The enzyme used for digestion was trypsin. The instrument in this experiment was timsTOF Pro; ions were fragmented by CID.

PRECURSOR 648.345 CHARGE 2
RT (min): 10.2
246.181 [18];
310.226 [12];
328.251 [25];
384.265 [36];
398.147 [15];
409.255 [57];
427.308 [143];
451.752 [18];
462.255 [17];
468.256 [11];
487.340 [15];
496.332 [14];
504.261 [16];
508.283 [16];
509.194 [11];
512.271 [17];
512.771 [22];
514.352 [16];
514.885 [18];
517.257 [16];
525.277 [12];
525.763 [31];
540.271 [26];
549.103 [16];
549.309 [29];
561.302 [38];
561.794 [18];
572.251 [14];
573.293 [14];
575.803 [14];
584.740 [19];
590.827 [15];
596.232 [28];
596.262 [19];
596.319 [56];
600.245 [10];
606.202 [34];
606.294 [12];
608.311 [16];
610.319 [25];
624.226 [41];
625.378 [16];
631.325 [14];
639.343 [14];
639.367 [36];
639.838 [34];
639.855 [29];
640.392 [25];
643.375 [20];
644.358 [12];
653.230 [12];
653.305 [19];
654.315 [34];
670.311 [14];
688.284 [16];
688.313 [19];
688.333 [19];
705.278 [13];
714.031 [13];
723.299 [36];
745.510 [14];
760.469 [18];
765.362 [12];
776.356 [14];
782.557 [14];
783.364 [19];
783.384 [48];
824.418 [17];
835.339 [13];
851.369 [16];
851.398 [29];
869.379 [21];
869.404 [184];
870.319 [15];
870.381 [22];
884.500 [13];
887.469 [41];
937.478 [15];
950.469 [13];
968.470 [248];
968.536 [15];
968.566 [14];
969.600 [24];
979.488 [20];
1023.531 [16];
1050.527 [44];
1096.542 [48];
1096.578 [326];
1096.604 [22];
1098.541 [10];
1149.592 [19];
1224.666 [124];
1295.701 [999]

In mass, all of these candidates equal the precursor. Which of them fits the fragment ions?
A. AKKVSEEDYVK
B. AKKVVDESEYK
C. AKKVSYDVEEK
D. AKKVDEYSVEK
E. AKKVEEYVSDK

Answer: A, AKKVSEEDYVK. Tally of matched b and y ions: 11 for A, 6 for B, 7 for C, 7 for D and 6 for E.

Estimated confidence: high, 99%
Assignments: 246.181 y2; 409.255 y3; 653.305 y5; 869.379 y7; 968.470 y8; 1096.542 y9; 1224.666 y10; 427.308 b4; 643.375 b6; 887.469 b8; 1050.527 b9; 525.763 b9++; 1149.592 b10; 851.369 y7-H2O; 950.469 y8-H2O; 540.271 y9-NH3++; 310.226 b3-H2O; 496.332 b5-H2O; 625.378 b6-H2O; 517.257 b9-NH3++; 639.343 prec-H2O++; 639.838 prec-NH3++; 1295.701 prec; 870.381 y7 13C